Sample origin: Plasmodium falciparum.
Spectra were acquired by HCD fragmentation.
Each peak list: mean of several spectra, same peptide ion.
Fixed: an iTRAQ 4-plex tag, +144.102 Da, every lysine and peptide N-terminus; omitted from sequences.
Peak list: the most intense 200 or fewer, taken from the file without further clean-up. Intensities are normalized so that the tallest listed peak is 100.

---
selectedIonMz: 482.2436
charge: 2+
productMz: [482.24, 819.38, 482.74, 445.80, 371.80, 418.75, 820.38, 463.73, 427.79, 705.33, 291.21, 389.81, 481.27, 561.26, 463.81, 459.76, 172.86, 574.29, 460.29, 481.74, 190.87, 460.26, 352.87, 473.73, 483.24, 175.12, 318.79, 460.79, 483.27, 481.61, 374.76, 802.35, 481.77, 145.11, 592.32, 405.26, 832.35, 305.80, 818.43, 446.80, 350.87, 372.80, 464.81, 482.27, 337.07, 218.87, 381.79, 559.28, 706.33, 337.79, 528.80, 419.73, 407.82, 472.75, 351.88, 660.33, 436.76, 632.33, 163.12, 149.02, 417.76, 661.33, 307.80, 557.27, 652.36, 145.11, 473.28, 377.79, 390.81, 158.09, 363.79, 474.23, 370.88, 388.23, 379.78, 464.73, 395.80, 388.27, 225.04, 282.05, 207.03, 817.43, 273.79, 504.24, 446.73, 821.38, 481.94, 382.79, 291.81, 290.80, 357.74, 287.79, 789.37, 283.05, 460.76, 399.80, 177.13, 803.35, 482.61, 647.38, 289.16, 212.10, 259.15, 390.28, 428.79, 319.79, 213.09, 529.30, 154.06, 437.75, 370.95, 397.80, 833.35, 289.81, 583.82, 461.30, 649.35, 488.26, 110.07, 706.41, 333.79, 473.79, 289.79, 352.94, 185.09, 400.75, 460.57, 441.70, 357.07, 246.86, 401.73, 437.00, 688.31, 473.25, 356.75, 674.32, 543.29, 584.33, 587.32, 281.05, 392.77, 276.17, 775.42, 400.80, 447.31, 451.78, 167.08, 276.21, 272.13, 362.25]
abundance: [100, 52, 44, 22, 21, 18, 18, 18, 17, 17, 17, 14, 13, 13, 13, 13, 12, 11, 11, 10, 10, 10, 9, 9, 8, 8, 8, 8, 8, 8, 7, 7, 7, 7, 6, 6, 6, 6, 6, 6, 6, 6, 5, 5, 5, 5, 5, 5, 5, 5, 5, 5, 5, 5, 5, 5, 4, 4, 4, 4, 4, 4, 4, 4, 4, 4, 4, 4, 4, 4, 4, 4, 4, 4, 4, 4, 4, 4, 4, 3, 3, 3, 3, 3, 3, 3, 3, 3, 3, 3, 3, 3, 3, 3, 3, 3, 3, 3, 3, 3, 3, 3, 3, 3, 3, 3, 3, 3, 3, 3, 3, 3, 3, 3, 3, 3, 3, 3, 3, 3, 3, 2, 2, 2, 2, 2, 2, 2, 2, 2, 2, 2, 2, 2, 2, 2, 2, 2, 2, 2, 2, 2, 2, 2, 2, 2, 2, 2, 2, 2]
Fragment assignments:
  175.12 y_1
  574.29 y_5
  705.33 y_6
  259.15 b_1
  504.24 b_3
  561.26 b_4
  660.33 b_5
  789.37 b_6
  158.09 y_1-NH3
  557.27 y_5-NH3
  688.31 y_6-NH3
  632.33 a_5
  473.73 precursor-NH3++
  482.24 precursor++
  145.11 cleaved tag
  474.23 precursor-NH3++ 13C
  482.74 precursor++ 13C
  483.24 precursor++ 13C2
  706.33 y_6 13C
Putative peptide: NMNGVER 90%
Modifications: only the fixed ones
Chemical formula: C35[13C]3H66N13[15N]O13S
Calculated monoisotopic mass: 962.4725 Da
Taxon: Plasmodium falciparum
Order not shown by the fragments: none